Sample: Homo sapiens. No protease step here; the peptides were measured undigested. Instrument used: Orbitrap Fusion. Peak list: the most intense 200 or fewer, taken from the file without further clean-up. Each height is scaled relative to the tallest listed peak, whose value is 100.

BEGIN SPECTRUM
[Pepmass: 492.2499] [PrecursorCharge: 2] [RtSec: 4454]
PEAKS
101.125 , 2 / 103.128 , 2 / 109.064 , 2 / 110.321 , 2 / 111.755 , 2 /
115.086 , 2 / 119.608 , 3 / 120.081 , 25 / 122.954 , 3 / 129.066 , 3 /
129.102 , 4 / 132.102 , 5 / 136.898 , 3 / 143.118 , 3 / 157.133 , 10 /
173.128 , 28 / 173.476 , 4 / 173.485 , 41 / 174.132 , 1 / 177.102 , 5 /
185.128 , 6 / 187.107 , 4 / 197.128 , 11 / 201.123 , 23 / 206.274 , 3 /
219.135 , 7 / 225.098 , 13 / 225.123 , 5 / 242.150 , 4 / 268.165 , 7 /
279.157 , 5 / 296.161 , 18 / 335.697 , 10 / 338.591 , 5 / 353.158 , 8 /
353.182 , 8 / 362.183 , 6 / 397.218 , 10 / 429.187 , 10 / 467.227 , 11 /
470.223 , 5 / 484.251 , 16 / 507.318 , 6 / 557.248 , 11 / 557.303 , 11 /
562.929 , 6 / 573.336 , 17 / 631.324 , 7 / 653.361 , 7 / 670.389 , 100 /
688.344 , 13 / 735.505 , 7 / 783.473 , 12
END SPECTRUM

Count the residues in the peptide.
Length: 9 residues.

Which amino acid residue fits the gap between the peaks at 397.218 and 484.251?
The difference is 87.033, which corresponds to serine (S), residue mass 87.032.

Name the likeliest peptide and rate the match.
[-17.0265]-QLAGFSHQI 0.99

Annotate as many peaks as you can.
120.081: F immonium; 132.102: y(1); 197.128: a(2); 225.123: b(2); 242.150: y(2)-H2O; 268.165: a(3); 296.161: b(3); 353.158: int(SHQ); 353.182: b(4); 397.218: y(3); 429.187: int(GFSH); 467.227: y(4)-NH3; 484.251: y(4); 631.324: y(5); 688.344: y(6)

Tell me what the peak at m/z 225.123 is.
The signal at m/z 225.123 corresponds to b(2), namely the first 2 residues (QL), charge 1+.

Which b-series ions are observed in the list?
b2, b3 and b4.

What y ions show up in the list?
y1, y3, y4, y5 and y6.